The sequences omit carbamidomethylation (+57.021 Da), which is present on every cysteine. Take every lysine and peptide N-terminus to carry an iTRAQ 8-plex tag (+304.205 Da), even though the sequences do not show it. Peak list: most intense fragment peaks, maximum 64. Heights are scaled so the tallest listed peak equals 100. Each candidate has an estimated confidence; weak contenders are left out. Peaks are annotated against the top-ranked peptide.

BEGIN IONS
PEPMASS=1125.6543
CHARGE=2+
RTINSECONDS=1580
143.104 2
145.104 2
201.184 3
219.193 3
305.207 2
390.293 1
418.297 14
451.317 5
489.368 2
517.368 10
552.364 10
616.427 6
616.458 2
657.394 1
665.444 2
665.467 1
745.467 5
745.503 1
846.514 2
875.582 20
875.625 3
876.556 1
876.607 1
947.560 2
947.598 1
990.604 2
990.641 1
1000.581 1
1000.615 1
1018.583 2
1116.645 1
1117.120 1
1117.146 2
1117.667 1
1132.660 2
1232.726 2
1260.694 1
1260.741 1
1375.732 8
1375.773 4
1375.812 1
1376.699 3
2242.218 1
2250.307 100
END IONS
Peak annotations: precursor (2250.31); y5 (875.58); b1 (418.30); y2 (552.36); b2 (517.37); b10 (1375.73); b3 (616.43); b4 (745.47); y1 (451.32); b8 (1132.66); b5 (846.51); whole tag (305.21); precursor-NH3++ (1117.15); y3 (665.44); a2 (489.37); y8 (1232.73); b7 (1018.58); y6 (990.60); b6 (947.56); b9 (1260.69); a1 (390.29); precursor-H2O++ (1116.65); b7-H2O (1000.62)
Peptide candidates:
1. LVVETTANQDPLITK, probability 0.99
Precursor mass error: -6.7 ppm
Bonds covered: 13 of 14
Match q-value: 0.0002
Protein match: Superoxide dismutase (Ahy_A10g048729, A0A445B5S3)
Position in protein: 173-187
Observed mass: 2249.294 Da

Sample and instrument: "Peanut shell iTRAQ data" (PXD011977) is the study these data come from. Species of origin: Arachis hypogaea. Sample details: run type: fraction series; material: shell; extract: high-pH reversed-phase peptide fraction; itraq channels: mixed treatment conditions. The protease used was trypsin. The experiment used TripleTOF 5600 as its mass spectrometer.